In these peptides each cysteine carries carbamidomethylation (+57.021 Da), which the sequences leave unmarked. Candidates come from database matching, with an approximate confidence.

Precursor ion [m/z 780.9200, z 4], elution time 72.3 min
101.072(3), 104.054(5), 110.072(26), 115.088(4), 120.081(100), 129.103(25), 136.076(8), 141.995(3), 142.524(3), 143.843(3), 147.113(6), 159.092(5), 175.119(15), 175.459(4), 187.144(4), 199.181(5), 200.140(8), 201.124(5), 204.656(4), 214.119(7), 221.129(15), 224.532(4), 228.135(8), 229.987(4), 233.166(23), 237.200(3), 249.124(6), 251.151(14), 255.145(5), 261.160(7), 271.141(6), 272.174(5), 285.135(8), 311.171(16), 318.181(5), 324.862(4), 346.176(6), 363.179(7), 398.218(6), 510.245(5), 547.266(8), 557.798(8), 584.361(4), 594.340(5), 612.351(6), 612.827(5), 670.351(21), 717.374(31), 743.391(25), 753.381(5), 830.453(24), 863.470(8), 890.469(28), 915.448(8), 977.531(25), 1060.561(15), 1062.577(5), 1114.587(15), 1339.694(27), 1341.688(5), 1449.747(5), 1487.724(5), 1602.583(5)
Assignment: IHFTIMFIGVNLTFFPQHFLGLSGMPR - 90%
Modified residues: none
Elemental formula: C150H222N36O33S2
Calculated mass: 3119.6241 Da
Precursor mass error: +8.6 ppm
Explained intensity: 77%
Protein: Cytochrome c oxidase subunit 1 (MT-CO1, P00395)
Location: 412-438
Species: Homo sapiens
Measured neutral mass: 3119.651 Da
Order not fixed by the main ion series: I1-H2, T4-I5, I8-G9, V10-F15, P16-Q17, G21-L22, S23-M25
Identified fragments:
  175.119 y1
  272.174 y2
  547.266 y5
  717.374 y7
  830.453 y8
  977.531 y9
  1114.587 y10
  557.798 y10^2
  1339.694 y12
  670.351 y12^2
  251.151 b2
  398.218 b3
  612.351 b5
  743.391 b6
  890.469 b7
  1060.561 b9
  255.145 y2-NH3
  612.827 y11-H2O^2
  594.340 b5-H2O
  200.140 int NL-CO
  201.124 int LS
  214.119 int VN
  221.129 int FT-CO
  228.135 int NL
  233.166 int FI-CO
  249.124 int FT
  261.160 int FI
  271.141 int GVN
  285.135 int HF
  318.181 int FIG
  363.179 int PQH
  510.245 int FPQH
  101.072 immonium Q
  104.054 immonium M
  110.072 immonium H
  120.081 immonium F

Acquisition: The analysed material came from Homo sapiens. Recorded for this sample: material: ejaculated spermatozoa. The peptides come from proteins digested with trypsin. The method of fragmentation was HCD.